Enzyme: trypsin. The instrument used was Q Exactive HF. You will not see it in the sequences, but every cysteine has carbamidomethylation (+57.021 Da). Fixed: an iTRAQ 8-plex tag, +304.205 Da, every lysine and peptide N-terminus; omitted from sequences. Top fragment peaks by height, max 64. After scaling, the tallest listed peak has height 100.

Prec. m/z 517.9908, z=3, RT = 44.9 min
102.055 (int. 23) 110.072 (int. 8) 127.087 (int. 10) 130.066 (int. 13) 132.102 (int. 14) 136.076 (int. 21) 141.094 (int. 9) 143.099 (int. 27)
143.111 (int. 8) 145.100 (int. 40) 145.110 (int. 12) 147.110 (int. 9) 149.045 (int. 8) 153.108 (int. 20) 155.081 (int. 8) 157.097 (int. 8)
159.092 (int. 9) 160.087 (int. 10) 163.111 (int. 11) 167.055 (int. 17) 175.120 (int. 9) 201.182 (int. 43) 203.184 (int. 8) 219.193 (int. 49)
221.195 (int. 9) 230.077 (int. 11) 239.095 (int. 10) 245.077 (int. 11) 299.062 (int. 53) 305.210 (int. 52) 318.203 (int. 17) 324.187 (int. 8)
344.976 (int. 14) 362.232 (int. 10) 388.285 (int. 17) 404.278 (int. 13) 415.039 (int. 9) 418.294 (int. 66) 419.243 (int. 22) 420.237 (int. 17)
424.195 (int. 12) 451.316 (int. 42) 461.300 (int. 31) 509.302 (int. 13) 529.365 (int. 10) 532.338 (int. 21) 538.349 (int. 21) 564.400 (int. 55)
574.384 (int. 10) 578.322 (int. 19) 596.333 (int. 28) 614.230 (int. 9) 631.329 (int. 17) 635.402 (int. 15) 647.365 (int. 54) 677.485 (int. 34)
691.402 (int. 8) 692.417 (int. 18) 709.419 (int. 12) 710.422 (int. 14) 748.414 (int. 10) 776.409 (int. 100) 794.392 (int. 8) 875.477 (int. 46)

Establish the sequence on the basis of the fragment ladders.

The precursor ion (m/z 517.9908, charge 3+) has a neutral mass of 1550.951 Da.

For the y series, read from the C-terminus and start from water plus a proton (19.018):
y1 132.102: +113.084 = L/I
y2 564.400: +432.298 = K(+304.21)
y3 677.485: +113.085 = L/I
Subtract the last y ion from the whole peptide (MH+): 874.47 = an open gap

b series, read from the N-terminus, beginning at a proton (1.007):
b1 418.294: +417.287 = L/I with the terminal +304.21
b2 532.338: +114.044 = N
b3 647.365: +115.027 = D
b4 776.409: +129.044 = E
b5 875.477: +99.068 = V
Difference between MH+ less water and the last b ion: 658.47 = an open gap

Peptide match INDEVLKL; calc. mass 1550.949 Da. Note that the steps do not separate L from I.

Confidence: secure
Labelled peaks:
| m/z | ion |
|---|---|
| 102.055 | immonium E |
| 132.102 | y1 |
| 305.210 | whole tag |
| 418.294 | b1 |
| 532.338 | b2 |
| 564.400 | y2 |
| 647.365 | b3 |
| 677.485 | y3 |
| 748.414 | a4 |
| 776.409 | b4 |
| 875.477 | b5 |